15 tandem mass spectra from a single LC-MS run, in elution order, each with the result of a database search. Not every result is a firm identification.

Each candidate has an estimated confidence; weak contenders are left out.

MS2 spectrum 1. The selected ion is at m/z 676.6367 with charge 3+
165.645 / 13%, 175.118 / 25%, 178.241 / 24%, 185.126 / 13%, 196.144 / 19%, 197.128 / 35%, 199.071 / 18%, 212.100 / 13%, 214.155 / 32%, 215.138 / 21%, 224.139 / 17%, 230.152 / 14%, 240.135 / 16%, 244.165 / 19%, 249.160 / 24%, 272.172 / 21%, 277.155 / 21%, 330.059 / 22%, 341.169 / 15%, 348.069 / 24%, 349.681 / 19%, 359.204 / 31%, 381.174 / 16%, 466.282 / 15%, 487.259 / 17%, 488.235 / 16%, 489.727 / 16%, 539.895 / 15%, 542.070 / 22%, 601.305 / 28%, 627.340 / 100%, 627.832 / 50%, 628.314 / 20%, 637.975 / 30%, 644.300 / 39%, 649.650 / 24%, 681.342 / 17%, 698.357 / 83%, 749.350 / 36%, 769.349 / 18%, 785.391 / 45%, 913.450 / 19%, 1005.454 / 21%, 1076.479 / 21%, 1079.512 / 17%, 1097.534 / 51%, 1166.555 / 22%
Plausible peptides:
1) QLSSPNHS(+79.97)PSQSPNQSPR [0.70]
2) QLSS(+79.97)PNHSPSQSPNQSPR [0.20]
Taxon: Mus musculus
Fragment matches for the leading candidate:
y1	175.118
a2	214.155
b2-H2O	224.139
y2	272.172
y6-NH3²⁺	341.169
y6²⁺	349.681
y3	359.204
y4	487.259
y5	601.305
y6	698.357
y7	785.391
y8	913.450
y10	1097.534
y11-H3PO4	1166.555

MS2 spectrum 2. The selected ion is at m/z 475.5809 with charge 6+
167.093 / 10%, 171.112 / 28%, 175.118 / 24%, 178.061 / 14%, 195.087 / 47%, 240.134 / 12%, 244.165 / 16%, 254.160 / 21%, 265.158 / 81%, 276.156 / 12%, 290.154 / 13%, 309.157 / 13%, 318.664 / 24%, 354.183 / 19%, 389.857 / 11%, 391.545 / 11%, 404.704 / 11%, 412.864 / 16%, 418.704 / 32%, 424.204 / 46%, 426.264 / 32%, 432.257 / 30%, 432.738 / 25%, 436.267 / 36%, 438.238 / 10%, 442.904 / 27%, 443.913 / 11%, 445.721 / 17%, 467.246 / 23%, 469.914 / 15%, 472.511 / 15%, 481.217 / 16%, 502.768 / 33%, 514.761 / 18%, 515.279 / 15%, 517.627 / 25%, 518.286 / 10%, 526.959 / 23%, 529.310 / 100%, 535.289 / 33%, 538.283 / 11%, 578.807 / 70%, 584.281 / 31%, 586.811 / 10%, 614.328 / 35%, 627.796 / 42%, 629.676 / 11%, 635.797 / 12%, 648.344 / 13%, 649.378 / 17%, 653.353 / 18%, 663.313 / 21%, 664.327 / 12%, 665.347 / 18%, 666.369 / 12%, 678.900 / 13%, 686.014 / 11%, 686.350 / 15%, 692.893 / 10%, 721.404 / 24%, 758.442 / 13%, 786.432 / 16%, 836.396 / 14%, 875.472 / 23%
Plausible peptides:
1) GHSAQIAKPIRPGQHPAAS(+79.97)PTHPGTVR [0.98]
Taxon: Mus musculus
Fragment matches:
a2	167.093
y1	175.118
b2	195.087
PAA internal	240.134
y5²⁺	265.158
y12³⁺	424.204
y4	432.257
y8²⁺	432.738
y9-H3PO4²⁺	467.246
b5	481.217
y10-H3PO4²⁺	502.768
b15³⁺	526.959
y5	529.310
y11-H3PO4²⁺	538.283
y12-H3PO4²⁺	586.811
y12²⁺	635.797
PIRPGQ internal	649.378
y6	666.369
y19³⁺	686.014
y19³⁺ 13C	686.350
b14²⁺	721.404
y16-H2O²⁺	836.396

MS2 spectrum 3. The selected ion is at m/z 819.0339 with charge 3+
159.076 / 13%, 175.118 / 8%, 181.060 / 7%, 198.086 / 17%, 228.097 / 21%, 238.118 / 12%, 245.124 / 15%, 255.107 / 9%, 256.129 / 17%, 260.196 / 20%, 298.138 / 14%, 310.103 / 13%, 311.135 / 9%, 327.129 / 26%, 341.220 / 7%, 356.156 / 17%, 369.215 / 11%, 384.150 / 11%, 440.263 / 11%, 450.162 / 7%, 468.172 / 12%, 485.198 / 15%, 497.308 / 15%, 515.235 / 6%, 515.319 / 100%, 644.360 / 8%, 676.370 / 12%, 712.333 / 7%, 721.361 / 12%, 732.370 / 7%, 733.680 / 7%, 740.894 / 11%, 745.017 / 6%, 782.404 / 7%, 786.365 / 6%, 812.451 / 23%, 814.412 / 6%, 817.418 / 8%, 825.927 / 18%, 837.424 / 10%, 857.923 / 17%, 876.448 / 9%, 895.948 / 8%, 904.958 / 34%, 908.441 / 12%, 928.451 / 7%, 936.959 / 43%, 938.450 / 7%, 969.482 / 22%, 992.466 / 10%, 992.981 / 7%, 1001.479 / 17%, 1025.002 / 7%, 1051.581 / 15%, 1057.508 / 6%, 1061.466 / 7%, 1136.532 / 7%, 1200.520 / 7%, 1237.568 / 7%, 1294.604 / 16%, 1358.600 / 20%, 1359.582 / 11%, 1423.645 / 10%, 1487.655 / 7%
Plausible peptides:
1) TGS(+79.97)QEGTSM(+15.99)EGSRPAAPAEPGTLK [0.90]
2) T(+79.97)GSQEGTSM(+15.99)EGSRPAAPAEPGTLK [0.10]
Taxon: Mus musculus
Fragment matches for the leading candidate:
b2	159.076
b3-H3PO4	228.097
PGT-H2O internal	238.118
PGT internal	256.129
y2	260.196
PAE internal	298.138
b4-H3PO4	356.156
PGTL internal	369.215
b5-H3PO4	485.198
y5-H2O	497.308
y5	515.319
y6	644.360
y14²⁺	676.370
y15-NH3²⁺	732.370
y15²⁺	740.894
y16-CH4SO²⁺	782.404
p-H3PO4³⁺	786.365
y8	812.451
y16²⁺	814.412
y17-CH4SO²⁺	825.927
y17²⁺	857.923
y18-CH4SO²⁺	876.448
y19-CH4SO²⁺	904.958
y18²⁺	908.441
y19-NH3²⁺	928.451
y19²⁺	936.959
y20-CH4SO²⁺	969.482
y20-H2O²⁺	992.466
y20-NH3²⁺	992.981
y20²⁺	1001.479
y11	1051.581

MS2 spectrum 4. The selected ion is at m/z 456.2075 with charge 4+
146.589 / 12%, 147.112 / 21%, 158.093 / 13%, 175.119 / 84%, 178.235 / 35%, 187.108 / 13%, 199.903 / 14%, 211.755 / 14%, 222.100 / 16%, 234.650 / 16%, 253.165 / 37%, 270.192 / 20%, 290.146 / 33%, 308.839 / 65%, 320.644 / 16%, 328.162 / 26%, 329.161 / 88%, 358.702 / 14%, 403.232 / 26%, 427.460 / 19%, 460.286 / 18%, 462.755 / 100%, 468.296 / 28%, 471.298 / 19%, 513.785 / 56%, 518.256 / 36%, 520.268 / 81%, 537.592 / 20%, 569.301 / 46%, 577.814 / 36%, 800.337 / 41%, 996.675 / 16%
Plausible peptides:
1) LRC(+57.02)DS(+79.97)ADLRHDIDR [0.99]
Taxon: Mus musculus
Fragment matches:
y1-NH3	158.093
y1	175.119
b2-NH3	253.165
b2	270.192
y2	290.146
y7³⁺	308.839
y5²⁺	328.162
y3	403.232
y7²⁺	462.755
y4	518.256
y8²⁺	520.268
b7-H3PO4	800.337

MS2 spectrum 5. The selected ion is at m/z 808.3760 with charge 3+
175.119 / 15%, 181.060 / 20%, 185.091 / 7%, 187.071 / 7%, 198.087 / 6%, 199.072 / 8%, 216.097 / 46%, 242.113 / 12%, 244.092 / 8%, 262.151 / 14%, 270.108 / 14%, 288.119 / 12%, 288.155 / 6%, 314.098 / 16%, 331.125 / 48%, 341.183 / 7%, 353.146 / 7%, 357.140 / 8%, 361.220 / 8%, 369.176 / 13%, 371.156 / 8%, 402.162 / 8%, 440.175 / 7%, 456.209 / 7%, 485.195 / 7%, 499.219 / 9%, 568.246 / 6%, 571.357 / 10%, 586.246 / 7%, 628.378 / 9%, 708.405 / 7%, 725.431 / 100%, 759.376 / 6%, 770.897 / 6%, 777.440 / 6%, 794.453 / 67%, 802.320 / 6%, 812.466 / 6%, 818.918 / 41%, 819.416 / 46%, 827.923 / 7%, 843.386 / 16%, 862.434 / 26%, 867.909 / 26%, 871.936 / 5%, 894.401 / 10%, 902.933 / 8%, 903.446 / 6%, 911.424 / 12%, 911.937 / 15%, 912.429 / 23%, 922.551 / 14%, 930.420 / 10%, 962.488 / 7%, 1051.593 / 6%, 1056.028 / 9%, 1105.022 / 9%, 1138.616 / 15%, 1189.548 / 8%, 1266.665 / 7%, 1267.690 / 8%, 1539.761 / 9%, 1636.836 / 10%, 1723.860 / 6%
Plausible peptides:
1) SQDATVSPGSEQSEKS(+79.97)PGPIVSR [0.98]
Taxon: Mus musculus
Fragment matches:
y1	175.119
SP internal	185.091
DA internal	187.071
b2-H2O	198.087
b2-NH3	199.072
b2	216.097
SPG internal	242.113
QD internal	244.092
y2	262.151
DAT-H2O internal	270.108
DAT internal	288.119
TVS internal	288.155
b3-NH3	314.098
b3	331.125
VSPG internal	341.183
y3	361.220
PGSE internal	371.156
b4	402.162
b5-H2O	485.195
PGSEQ internal	499.219
y5	571.357
PGSEQS internal	586.246
y6	628.378
y7-NH3	708.405
y7	725.431
y8-H3PO4	794.453
y16-H3PO4²⁺	818.918
y16-H3PO4²⁺ 13C	819.416
b9	843.386
y17-H3PO4²⁺	862.434
y16²⁺	867.909
y17²⁺	911.424
y9-H3PO4	922.551
b10	930.420
y19-H3PO4²⁺	962.488
y10-H3PO4	1051.593
y11-H3PO4	1138.616
y16-H3PO4	1636.836
y17-H3PO4	1723.860

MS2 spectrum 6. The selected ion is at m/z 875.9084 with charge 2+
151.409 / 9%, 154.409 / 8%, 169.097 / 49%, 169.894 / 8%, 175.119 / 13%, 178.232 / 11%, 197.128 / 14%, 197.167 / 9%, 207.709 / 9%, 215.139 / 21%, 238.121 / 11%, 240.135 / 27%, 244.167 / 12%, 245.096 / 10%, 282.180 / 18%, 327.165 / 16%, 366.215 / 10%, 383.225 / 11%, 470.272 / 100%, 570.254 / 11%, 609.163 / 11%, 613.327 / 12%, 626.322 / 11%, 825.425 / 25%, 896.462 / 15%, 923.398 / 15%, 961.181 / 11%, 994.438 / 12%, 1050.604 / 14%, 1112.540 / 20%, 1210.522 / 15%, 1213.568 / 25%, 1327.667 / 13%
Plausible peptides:
1) GTPALTSEAAQSS(+79.97)PPTR [0.85]
2) GTPALTSEAAQS(+79.97)SPPTR [0.10]
Taxon: Mus musculus
Fragment matches for the leading candidate:
PA internal	169.097
y1	175.119
LT-H2O internal	197.128
LT internal	215.139
b3-H2O	238.121
PAL internal	282.180
b4	327.165
y4	470.272
y6-H3PO4	626.322
y8-H3PO4	825.425
y9-H3PO4	896.462
y8	923.398
y9	994.438
y11-H3PO4	1112.540
y11	1210.522
y12-H3PO4	1213.568

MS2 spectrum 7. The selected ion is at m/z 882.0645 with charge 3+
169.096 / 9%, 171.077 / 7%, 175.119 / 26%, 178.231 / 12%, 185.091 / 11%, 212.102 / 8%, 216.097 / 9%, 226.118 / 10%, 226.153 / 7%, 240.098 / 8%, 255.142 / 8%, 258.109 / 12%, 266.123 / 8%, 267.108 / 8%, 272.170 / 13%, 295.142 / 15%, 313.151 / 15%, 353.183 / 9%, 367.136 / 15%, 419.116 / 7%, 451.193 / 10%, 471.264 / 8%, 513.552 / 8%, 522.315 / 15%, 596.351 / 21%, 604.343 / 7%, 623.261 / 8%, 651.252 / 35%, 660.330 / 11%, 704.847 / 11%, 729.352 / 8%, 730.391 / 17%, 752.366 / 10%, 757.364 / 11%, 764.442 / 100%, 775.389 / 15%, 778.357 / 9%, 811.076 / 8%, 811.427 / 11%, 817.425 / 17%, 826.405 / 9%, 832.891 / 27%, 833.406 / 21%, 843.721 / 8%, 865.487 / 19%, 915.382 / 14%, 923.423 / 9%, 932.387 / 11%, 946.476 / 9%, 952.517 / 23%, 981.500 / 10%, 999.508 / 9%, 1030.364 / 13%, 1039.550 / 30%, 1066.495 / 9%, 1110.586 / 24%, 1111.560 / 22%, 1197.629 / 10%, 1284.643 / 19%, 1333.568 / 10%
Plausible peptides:
1) NHDS(+79.97)SQPTTPSQSSASSTPAPNLPR [0.40]
2) NHDSS(+79.97)QPTTPSQSSASSTPAPNLPR [0.35]
3) NHDSSQPTT(+79.97)PSQSSASSTPAPNLPR [0.15]
Taxon: Mus musculus
Fragment matches for the leading candidate:
PA internal	169.096
y1	175.119
PS internal	185.091
PN internal	212.102
SQ internal	216.097
QP internal	226.118
y2-NH3	255.142
y2	272.170
SQP-H2O internal	295.142
SQP internal	313.151
b3	367.136
y5	596.351
b6-H3PO4	651.252
y7	764.442
y8	865.487
y9	952.517
b9-H2O	1030.364
y10	1039.550
y11	1110.586
y12	1197.629
y13	1284.643

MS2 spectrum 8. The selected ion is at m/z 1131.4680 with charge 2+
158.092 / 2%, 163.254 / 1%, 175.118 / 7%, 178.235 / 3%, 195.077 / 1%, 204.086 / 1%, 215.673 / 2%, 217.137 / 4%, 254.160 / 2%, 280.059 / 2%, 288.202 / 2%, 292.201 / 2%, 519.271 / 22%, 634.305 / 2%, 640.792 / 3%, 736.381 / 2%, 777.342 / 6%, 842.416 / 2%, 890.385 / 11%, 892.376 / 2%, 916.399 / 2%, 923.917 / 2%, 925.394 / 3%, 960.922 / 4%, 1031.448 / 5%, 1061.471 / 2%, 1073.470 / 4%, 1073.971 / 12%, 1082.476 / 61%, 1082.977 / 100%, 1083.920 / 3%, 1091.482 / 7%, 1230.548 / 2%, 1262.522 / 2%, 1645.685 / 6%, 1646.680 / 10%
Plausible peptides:
1) MIAS(+79.97)PEGSETMREEDAC(+57.02)LR [0.90]
Taxon: Mus musculus
Fragment matches:
y1-NH3	158.092
y1	175.118
a2	217.137
y2	288.202
y4	519.271
y5	634.305
y10²⁺	640.792
y13²⁺	777.342
y15²⁺	890.385
y7	892.376
y8-NH3	1031.448
p-H3PO4²⁺	1082.476
p-H3PO4²⁺ 13C	1082.977
b15-H3PO4	1645.685
b15-H3PO4 13C	1646.680

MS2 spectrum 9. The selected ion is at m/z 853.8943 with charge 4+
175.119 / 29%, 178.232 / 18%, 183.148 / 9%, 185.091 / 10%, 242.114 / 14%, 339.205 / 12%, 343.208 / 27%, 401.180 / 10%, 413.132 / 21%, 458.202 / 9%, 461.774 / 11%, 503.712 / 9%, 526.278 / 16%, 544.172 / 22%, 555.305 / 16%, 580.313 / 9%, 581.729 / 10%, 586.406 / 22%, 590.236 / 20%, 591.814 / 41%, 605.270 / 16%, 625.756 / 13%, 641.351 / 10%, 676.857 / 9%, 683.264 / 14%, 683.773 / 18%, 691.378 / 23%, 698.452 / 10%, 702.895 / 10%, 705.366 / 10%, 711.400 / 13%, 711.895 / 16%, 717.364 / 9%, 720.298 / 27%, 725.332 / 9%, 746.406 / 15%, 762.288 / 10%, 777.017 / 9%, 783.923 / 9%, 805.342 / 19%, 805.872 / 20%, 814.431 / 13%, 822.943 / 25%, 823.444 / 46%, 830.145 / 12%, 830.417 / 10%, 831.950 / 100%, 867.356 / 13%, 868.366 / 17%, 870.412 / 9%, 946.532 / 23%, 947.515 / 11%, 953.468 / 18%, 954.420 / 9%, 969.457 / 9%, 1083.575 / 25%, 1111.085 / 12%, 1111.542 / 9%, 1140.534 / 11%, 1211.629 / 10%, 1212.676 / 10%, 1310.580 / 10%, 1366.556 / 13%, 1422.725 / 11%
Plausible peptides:
1) REDGFDFS(+79.97)NEADSSIPGSPIQHGSTDLGIKR [0.70]
2) REDGFDFSNEADS(+79.97)SIPGSPIQHGSTDLGIKR [0.10]
3) REDGFDFSNEADSS(+79.97)IPGSPIQHGSTDLGIKR [0.10]
4) REDGFDFSNEADSSIPGS(+79.97)PIQHGSTDLGIKR [0.05]
Taxon: Mus musculus
Fragment matches for the leading candidate:
y1	175.119
SP internal	185.091
PGS internal	242.114
PIQ internal	339.205
b3	401.180
b4	458.202
PGSPIQ internal	580.313
y5	586.406
b10-H3PO4²⁺	590.236
b5	605.270
b11-H3PO4²⁺	625.756
b12-H3PO4²⁺	683.264
y13-NH3²⁺	702.895
y13²⁺	711.400
b6	720.298
y14-NH3²⁺	746.406
y16-H2O²⁺	822.943
y16-NH3²⁺	823.444
y16²⁺	831.950
b7	867.356
y9	946.532
y10	1083.575

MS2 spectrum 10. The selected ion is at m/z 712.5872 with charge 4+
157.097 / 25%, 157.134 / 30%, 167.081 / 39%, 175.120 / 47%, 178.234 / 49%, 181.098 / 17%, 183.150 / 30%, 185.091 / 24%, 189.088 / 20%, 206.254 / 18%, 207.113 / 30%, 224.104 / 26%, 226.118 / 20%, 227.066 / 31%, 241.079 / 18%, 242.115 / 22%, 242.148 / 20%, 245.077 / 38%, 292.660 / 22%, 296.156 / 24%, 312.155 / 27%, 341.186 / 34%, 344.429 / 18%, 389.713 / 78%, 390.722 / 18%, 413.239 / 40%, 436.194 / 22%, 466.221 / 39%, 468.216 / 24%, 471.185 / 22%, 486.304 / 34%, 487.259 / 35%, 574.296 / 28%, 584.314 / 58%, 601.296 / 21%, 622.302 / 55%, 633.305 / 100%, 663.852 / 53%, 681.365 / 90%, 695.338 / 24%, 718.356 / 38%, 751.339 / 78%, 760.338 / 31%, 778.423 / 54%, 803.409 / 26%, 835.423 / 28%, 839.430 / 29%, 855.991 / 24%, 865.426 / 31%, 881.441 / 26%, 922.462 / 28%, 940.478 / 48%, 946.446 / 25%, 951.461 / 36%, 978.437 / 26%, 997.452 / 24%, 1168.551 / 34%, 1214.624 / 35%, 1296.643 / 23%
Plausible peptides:
1) S(+79.97)FSMQDLTTIRGDGAPAPSGPPPPGTGR [0.35]
2) SFS(+79.97)MQDLTTIRGDGAPAPSGPPPPGTGR [0.15]
3) SFSMQDLT(+79.97)TIRGDGAPAPSGPPPPGTGR [0.05]
4) other [0.45]
Fragment matches for the leading candidate:
y1	175.120
PSG-H2O internal	224.104
GAP internal	226.118
PSG internal	242.115
y6²⁺	292.660
y7²⁺	341.186
y8²⁺	389.713
y5	487.259
y6	584.314
y7	681.365
y8	778.423
y10	922.462

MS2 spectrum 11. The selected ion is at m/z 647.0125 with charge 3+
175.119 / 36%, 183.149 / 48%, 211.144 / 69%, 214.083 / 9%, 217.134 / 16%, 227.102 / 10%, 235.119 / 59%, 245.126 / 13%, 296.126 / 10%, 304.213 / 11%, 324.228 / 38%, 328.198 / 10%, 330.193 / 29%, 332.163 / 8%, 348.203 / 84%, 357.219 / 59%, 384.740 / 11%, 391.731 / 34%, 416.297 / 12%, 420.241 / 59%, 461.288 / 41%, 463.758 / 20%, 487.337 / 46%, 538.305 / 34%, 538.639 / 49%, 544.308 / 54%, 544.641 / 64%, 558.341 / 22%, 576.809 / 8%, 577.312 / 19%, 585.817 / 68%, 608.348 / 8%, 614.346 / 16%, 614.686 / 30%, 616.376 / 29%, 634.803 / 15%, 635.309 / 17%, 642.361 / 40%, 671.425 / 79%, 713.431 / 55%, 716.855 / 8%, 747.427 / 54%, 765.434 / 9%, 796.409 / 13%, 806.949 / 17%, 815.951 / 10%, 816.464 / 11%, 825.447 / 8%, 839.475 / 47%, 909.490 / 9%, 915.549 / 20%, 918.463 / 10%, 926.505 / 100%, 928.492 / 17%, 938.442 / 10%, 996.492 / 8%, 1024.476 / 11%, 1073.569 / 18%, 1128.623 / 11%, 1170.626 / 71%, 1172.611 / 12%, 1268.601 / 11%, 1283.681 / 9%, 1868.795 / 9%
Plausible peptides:
1) LPHPILPFSGS(+79.97)PEALKR [0.99]
Taxon: Mus musculus
Fragment matches:
y1	175.119
a2	183.149
b2	211.144
PF-CO internal	217.134
PE internal	227.102
PH internal	235.119
PF internal	245.126
PIL internal	324.228
b3-H2O	330.193
b3	348.203
y6²⁺	357.219
b7²⁺	384.740
y7-H3PO4²⁺	391.731
y3	416.297
y8-H3PO4²⁺	420.241
HPIL internal	461.288
y9-H3PO4²⁺	463.758
y4	487.337
b5	558.341
y11-H3PO4²⁺	585.817
p-H3PO4³⁺	614.346
p-H3PO4³⁺ 13C	614.686
y5	616.376
y11²⁺	634.803
y11²⁺ 13C	635.309
y12-H3PO4²⁺	642.361
b6	671.425
y6	713.431
y14-H3PO4²⁺	747.427
y14²⁺	796.409
y15-H3PO4²⁺	815.951
y8-H3PO4	839.475
b8	915.549
y9-H3PO4	926.505
y9	1024.476
y10-H3PO4	1073.569
b11-H3PO4	1128.623
y11-H3PO4	1170.626
y11	1268.601

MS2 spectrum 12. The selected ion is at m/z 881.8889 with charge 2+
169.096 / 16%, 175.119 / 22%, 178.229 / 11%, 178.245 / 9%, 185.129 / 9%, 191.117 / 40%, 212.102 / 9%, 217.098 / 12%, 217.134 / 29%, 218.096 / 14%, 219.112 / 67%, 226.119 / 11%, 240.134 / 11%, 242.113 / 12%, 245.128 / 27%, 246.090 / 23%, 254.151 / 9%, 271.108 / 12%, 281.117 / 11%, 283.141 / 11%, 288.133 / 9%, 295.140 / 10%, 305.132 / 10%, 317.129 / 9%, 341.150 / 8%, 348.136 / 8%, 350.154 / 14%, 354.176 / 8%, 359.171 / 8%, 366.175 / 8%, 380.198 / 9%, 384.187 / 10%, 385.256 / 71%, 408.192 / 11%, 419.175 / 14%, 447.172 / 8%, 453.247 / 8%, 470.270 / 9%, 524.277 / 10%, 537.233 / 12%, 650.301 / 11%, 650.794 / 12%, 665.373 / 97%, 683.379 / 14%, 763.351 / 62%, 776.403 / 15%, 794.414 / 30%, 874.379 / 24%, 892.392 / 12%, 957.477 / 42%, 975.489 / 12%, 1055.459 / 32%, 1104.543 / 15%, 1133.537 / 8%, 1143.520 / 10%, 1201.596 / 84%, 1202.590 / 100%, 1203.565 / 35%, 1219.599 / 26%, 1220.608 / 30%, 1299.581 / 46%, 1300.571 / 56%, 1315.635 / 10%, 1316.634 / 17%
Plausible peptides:
1) FAMNPFYEPNS(+79.97)PIR [0.99]
Fragment matches:
y1	175.119
a2	191.117
NP internal	212.102
PF-CO internal	217.134
MN-CO internal	218.096
b2	219.112
PF internal	245.128
MN internal	246.090
AMN internal	317.129
b3	350.154
NPF internal	359.171
y3	385.256
PFY internal	408.192
b4-NH3	447.172
PFYE internal	537.233
y10²⁺	650.301
y6-H3PO4	665.373
y6	763.351
y7-H3PO4	794.414
y7-H2O	874.379
y7	892.392
y8-H3PO4	957.477
y8	1055.459
y9-H3PO4	1104.543
y10-H3PO4	1201.596
y10-H3PO4 13C	1202.590
y10	1299.581
y11-H3PO4	1315.635

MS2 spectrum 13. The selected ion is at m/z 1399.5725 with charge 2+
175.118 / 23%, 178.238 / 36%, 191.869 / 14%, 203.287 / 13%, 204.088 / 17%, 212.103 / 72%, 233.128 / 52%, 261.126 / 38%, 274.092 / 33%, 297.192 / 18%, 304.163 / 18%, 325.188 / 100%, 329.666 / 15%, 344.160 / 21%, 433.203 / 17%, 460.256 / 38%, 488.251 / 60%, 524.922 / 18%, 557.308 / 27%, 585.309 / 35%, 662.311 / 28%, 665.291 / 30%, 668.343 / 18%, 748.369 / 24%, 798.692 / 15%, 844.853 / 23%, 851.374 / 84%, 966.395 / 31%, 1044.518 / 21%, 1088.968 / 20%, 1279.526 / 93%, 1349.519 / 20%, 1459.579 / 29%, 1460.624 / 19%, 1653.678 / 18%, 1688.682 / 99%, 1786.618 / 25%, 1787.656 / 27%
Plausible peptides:
1) YTPYPNLYPDQS(+79.97)PSEDWTMEER [0.90]
Fragment matches:
y1	175.118
y2	304.163
PNL internal	325.188
b3-H2O	344.160
y3	433.203
YPNL internal	488.251
y5	665.291
PYPNLY internal	748.369
y14-H3PO4²⁺	844.853
y6	851.374
y7	966.395
y10	1279.526
y14-H3PO4	1688.682

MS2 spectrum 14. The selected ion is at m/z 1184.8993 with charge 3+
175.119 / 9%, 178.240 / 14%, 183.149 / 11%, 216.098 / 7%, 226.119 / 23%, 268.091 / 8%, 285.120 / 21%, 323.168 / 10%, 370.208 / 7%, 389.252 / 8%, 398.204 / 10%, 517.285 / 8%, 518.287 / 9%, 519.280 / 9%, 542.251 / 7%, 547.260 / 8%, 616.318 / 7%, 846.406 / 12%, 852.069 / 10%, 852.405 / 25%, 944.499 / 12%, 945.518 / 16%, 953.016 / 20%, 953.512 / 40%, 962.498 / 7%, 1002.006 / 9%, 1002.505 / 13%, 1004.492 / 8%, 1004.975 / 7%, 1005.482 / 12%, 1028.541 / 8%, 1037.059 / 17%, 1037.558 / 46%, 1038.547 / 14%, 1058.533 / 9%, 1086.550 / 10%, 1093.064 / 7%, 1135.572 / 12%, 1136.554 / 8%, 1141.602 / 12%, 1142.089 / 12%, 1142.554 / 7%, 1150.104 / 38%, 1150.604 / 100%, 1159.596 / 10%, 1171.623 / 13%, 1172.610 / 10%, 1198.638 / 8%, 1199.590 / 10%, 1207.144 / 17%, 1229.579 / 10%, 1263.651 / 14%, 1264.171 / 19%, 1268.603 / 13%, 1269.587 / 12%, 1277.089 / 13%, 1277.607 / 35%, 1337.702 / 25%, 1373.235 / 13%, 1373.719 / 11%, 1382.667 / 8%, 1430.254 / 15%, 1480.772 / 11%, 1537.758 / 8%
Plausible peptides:
1) SQS(+79.97)LTNAFNLPEPAPPRPS(+79.97)LSQDEVKAETIR [0.30]
2) SQS(+79.97)LTNAFNLPEPAPPRPSLS(+79.97)QDEVKAETIR [0.25]
3) SQSLT(+79.97)NAFNLPEPAPPRPS(+79.97)LSQDEVKAETIR [0.10]
4) SQSLT(+79.97)NAFNLPEPAPPRPSLS(+79.97)QDEVKAETIR [0.10]
5) other [0.25]
Fragment matches for the leading candidate:
y1	175.119
b2	216.098
b3-H3PO4	285.120
y3	389.252
b4-H3PO4	398.204
y17-H3PO4²⁺	953.016
y17-H3PO4²⁺ 13C	953.512
y17²⁺	1002.006
y17²⁺ 13C	1002.505
y19-H3PO4²⁺	1037.059
b10-H3PO4	1058.533
y21-H3PO4²⁺	1150.104
y21-H3PO4²⁺ 13C	1150.604

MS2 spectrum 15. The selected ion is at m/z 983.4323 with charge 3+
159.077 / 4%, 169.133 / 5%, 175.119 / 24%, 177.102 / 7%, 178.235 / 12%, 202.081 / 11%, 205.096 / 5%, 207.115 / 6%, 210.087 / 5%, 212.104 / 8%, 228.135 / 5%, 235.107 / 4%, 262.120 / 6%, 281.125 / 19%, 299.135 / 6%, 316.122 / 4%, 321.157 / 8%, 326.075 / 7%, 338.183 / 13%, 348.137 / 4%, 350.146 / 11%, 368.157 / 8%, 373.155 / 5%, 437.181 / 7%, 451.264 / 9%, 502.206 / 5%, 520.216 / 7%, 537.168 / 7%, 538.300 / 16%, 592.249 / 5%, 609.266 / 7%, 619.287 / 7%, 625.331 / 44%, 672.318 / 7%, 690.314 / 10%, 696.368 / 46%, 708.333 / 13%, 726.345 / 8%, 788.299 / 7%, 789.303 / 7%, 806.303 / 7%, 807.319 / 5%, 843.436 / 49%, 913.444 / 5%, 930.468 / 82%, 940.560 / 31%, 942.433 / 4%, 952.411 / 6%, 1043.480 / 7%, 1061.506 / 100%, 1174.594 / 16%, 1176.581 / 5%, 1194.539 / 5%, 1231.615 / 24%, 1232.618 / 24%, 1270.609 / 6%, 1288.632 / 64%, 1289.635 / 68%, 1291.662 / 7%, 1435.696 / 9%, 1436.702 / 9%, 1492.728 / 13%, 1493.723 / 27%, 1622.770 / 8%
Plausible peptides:
1) ASS(+79.97)PNSTVSNNSTEGFGGIMSFASSLYR [0.90]
Taxon: Mus musculus
Fragment matches:
b2	159.077
y1	175.119
GF-CO internal	177.102
NS internal	202.081
GF internal	205.096
SF-CO internal	207.115
PN internal	212.104
GGI internal	228.135
SF internal	235.107
GFG internal	262.120
PNS-H2O internal	281.125
PNS internal	299.135
SNN internal	316.122
y2-NH3	321.157
b3	326.075
y2	338.183
y3	451.264
b5	537.168
y4	538.300
y5	625.331
y6	696.368
b8-H3PO4	726.345
b8-H2O	806.303
y7	843.436
y8-NH3	913.444
y8	930.468
y9	1061.506
y10	1174.594
y11	1231.615
y11 13C	1232.618
y12	1288.632
y12 13C	1289.635
y13	1435.696
y13 13C	1436.702
y14	1492.728

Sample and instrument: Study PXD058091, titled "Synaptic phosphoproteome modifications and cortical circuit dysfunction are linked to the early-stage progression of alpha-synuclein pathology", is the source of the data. The analysed material came from Mus musculus. Sample details: strain: C57; material: sensorimotor cortex homogenate; treatment: alpha-synuclein preformed fibrils; time: 3 months post-injection; extract: phosphopeptide enrichment (PolyMAC). Peptides were generated by digestion with trypsin. MS2 spectra: HCD, acquired on Orbitrap Fusion Lumos.